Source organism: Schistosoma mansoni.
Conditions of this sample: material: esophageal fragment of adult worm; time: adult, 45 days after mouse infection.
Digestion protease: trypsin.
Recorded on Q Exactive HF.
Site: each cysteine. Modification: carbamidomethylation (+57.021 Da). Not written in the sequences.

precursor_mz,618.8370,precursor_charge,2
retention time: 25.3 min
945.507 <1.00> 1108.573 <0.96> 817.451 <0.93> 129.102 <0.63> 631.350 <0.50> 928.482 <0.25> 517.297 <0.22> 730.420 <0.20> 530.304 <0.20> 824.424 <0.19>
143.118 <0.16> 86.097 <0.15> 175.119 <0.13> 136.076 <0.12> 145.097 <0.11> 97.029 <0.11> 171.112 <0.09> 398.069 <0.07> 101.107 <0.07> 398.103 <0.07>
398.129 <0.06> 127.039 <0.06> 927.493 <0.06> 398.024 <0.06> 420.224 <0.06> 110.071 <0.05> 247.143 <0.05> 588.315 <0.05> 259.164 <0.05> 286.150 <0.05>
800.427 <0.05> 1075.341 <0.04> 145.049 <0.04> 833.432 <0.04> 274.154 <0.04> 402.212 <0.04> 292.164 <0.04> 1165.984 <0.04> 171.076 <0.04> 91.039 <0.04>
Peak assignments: {"y_1 +R": 175.119, "y_5": 530.304, "y_6 +T": 631.350, "y_7 +V": 730.420, "y_8 +S": 817.451, "y_9 +Q": 945.507, "y_10 +Y": 1108.573, "b_2 +KY": 292.164, "b_3 +Q": 420.224, "y_2-NH3": 286.150, "y_8-NH3": 800.427, "y_9-H2O": 927.493, "y_9-NH3": 928.482, "b_2-H2O": 274.154, "b_3-H2O": 402.212, "b_5-H2O": 588.315, "a_1": 101.107, "GI-CO internal": 143.118, "GI internal": 171.112, "imm(L/I)": 86.097, "imm(Y)": 136.076}
Ranked matches:
1. KYQSVTGGIQR | 0.99
Modified residues: none; Calculated mass: 1235.6622 Da; Bonds covered: 7 of 10; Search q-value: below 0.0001; Measured neutral mass: 1235.659 Da; Stretches of unproven order: G7-Q10